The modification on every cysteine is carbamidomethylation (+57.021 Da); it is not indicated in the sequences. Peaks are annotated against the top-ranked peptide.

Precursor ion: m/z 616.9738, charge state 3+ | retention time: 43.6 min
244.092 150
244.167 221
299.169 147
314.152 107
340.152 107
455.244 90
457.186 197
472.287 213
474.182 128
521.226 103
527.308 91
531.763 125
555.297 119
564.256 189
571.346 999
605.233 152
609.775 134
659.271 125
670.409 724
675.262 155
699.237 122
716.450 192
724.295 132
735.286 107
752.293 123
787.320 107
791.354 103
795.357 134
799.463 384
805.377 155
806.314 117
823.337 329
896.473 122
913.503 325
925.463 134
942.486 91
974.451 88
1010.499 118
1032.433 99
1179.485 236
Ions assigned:
mz,ion
571.346,y5
670.409,y6
799.463,y7
823.337,b7
913.503,y8
1179.485,b10
244.167,y2
605.233,b5
244.092,internal NE
724.295,a6
474.182,internal QEES
752.293,b6
896.473,y8-NH3
806.314,b7-NH3
1032.433,b9-H2O
455.244,y4-NH3
Peptide: MQEESFALNEVVIDPK (99%)
PTMs: none
Elemental formula: C81H129N19O28S
Precursor mass error: +1.1 ppm
Explained intensity: 58%
Backbone bonds with an ion: 8 of 15
From protein: CarboxypepD_reg-like domain-containing protein (SAMN05444388_103111, A0A1M5KKC6)
Residues: 93-108
Protein's organism: Flavobacterium johnsoniae

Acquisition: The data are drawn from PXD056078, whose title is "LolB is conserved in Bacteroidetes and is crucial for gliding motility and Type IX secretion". Sampled organism(s): Flavobacterium johnsoniae. Protein cleavage by trypsin. The mass spectrometer used for acquisition was timsTOF Pro.